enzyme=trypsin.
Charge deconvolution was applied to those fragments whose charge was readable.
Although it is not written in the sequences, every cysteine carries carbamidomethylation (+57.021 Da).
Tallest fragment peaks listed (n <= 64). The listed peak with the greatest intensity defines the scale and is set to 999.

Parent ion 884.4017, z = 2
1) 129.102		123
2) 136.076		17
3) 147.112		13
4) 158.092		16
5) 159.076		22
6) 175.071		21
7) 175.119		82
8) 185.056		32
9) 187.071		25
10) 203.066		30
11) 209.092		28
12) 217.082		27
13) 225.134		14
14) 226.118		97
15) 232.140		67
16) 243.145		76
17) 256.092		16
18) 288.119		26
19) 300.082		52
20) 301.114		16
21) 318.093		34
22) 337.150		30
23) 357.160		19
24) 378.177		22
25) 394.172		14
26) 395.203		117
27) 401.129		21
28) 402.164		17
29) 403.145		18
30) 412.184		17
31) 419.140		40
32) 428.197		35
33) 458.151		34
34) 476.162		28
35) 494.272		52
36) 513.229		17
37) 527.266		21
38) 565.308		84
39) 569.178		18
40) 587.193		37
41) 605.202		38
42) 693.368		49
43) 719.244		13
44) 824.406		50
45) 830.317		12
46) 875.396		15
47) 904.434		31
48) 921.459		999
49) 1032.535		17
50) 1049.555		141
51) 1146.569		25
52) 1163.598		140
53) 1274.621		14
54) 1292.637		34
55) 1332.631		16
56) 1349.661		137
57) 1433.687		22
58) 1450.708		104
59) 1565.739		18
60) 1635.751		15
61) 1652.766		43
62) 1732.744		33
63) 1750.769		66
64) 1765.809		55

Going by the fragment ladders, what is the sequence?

The neutral mass calculated from the precursor m/z 884.4017 and charge 2+ is 1766.789 Da.

Reading from the C-terminal end, the y series starts at water plus a proton (19.018):
y1 175.119: +156.101 = R
y2 232.140: +57.021 = G
y3 395.203: +163.063 = Y
y4 494.272: +99.069 = V
y5 565.308: +71.036 = A
y6 693.368: +128.060 = Q
y7 824.406: +131.038 = M
y8 921.459: +97.053 = P
y9 1049.555: +128.096 = K
y10 1163.598: +114.043 = N
y11 1292.637: +129.039 = E
y12 1349.661: +57.024 = G
y13 1450.708: +101.047 = T
y14 1565.739: +115.031 = D
y15 1652.766: +87.027 = S
From the last y ion up to MH+: 115.03 = D

b series from the N-terminal end, starting value H+ (1.007):
b2 203.066: +202.059 = a mass that would fit A + M, or D + S
b3 318.093: +115.027 = D
b4 419.140: +101.047 = T
b5 476.162: +57.022 = G
b6 605.202: +129.040 = E
b7 719.244: +114.042 = N

The sequence assigned to this spectrum is DSDTGENKPMQAVYGR, and its computed mass is 1766.789 Da.

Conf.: high, 99%
Annotated peaks:
921.459  y8
1049.555  y9
1163.598  y10
1349.661  y12
395.203  y3
1450.708  y13
565.308  y5
175.119  y1
243.145  internal-NK
232.140  y2
300.082  b3-H2O
494.272  y4
824.406  y7
693.368  y6
1652.766  y15
419.140  b4
605.202  b6
587.193  b6-H2O
428.197  internal-PMQA
1292.637  y11
458.151  b5-H2O
318.093  b3
185.056  b2-H2O
904.434  y8-NH3
203.066  b2
476.162  b5
217.082  internal-DT
288.119  internal-TGE
187.071  internal-GE
1146.569  y10-NH3
159.076  internal-TG
1433.687  y13-NH3
378.177  y3-NH3
401.129  b4-H2O
175.071  a2
527.266  internal-PMQAV
357.160  internal-PMQ
403.145  internal-DTGE
1565.739  y14
136.076  Imm-Y
402.164  internal-TGEN
1032.535  y9-NH3
1332.631  y12-NH3
301.114  internal-GEN
158.092  y1-NH3
1635.751  y15-NH3
875.396  precursor-H2O 2+
1274.621  y11-H2O
719.244  b7
830.317  b8-NH3